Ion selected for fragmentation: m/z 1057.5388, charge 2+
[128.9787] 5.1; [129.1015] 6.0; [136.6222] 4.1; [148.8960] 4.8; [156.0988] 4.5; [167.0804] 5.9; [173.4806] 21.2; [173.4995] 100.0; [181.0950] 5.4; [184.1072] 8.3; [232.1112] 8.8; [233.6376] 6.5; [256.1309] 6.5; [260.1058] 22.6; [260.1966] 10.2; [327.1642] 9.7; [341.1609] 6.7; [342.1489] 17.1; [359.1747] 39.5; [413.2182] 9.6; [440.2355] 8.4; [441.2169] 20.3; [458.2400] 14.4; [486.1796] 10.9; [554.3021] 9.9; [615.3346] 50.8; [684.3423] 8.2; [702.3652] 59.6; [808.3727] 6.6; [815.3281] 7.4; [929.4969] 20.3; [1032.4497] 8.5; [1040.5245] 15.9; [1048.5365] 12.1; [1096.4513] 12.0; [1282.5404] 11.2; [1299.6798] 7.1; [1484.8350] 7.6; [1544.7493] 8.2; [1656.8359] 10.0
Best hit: QMVVLEDELQNISPEELK
Estimated confidence: strong, 90%
Other possibilities: none
Cleavages seen: 8 of 17
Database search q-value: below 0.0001
Order taken from the database: Q1-M2, L5-D7, E8-Q10, N11-I12, P14-E16, L17-K18
Marked peaks:
| m/z | ion |
|---|---|
| 129.1015 | y1-18 |
| 232.1112 | a2 |
| 260.1058 | b2 |
| 260.1966 | y2 |
| 341.1609 | b3-18 |
| 342.1489 | b3-17 |
| 359.1747 | b3 |
| 440.2355 | b4-18 |
| 441.2169 | b4-17 |
| 458.2400 | b4 |
| 554.3021 | b5-17 |
| 615.3346 | y5 |
| 702.3652 | y6 |
| 929.4969 | y8 |
| 1040.5245 | y9-17 |
| 1048.5365 | p-18^2 |
| 1299.6798 | y11 |
| 1656.8359 | y14 |

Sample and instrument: The material is from Mus musculus. The digestion used trypsin. Acquisition: HCD on Orbitrap Fusion Lumos.